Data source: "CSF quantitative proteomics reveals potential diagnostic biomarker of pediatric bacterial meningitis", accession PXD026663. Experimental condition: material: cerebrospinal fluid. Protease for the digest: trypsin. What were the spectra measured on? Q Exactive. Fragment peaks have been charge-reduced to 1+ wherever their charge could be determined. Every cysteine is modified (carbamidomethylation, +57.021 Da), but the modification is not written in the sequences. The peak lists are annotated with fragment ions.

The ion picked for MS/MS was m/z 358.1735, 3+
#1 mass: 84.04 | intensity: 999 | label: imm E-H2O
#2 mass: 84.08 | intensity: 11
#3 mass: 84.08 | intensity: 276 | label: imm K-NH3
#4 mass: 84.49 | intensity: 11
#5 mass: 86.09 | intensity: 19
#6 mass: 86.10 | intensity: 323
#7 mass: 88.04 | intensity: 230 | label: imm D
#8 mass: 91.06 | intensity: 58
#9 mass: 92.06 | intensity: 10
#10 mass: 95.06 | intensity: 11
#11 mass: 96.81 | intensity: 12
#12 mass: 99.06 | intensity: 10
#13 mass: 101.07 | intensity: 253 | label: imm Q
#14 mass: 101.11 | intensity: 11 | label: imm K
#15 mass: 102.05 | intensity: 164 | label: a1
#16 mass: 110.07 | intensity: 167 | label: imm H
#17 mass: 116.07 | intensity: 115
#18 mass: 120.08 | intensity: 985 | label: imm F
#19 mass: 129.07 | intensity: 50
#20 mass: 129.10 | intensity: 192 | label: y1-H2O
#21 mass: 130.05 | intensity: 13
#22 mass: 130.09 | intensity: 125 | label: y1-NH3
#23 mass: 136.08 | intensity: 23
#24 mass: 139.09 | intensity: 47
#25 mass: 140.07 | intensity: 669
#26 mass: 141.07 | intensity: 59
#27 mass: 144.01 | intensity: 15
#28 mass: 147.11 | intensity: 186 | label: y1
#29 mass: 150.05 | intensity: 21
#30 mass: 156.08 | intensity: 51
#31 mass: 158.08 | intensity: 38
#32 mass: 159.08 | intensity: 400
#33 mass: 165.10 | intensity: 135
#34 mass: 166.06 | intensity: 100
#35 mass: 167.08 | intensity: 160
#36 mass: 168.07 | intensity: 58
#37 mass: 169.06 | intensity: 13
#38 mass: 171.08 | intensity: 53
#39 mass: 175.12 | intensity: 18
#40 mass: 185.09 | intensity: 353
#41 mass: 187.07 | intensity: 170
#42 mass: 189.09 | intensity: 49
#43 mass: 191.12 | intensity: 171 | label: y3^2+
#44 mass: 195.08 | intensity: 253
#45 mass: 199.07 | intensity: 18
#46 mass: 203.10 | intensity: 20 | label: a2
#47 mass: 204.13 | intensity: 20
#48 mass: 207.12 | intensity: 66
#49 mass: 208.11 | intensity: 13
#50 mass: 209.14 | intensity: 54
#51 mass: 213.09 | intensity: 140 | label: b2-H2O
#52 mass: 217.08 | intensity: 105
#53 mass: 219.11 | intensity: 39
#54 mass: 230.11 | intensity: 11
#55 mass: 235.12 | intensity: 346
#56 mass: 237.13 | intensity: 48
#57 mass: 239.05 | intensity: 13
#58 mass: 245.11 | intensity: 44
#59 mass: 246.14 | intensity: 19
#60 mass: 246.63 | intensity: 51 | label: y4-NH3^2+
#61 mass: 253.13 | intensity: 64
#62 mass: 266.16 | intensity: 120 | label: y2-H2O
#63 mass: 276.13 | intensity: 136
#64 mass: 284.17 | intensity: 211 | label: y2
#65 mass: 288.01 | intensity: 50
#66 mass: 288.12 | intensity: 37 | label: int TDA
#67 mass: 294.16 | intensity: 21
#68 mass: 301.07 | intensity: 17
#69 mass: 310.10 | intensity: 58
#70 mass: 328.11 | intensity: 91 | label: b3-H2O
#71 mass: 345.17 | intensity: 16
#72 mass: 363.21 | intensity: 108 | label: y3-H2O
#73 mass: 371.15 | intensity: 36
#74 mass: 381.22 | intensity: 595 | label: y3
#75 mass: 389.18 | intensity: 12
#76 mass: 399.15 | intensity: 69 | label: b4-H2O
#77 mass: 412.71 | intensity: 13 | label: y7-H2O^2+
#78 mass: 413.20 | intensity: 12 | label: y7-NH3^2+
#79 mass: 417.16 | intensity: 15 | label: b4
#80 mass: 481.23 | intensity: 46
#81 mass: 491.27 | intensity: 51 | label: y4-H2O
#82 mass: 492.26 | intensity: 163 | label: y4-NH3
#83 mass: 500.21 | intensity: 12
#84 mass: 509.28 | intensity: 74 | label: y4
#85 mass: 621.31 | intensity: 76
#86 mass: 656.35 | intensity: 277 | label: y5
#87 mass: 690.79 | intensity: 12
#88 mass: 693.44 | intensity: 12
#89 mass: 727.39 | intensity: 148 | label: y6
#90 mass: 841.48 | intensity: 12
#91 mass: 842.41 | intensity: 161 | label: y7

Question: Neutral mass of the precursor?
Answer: First m/z − 1.00728, then × 3: 1071.499 Da.

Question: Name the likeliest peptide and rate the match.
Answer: ETDAFQPHK
How sure: firm, 99%

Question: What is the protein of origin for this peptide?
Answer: Nidogen-1 (NID1, P14543), residues 1183 to 1191.

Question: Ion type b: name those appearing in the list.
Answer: b4.

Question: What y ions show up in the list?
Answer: y1, y2, y3, y4, y5, y6 and y7.

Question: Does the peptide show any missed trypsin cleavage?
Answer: There are none.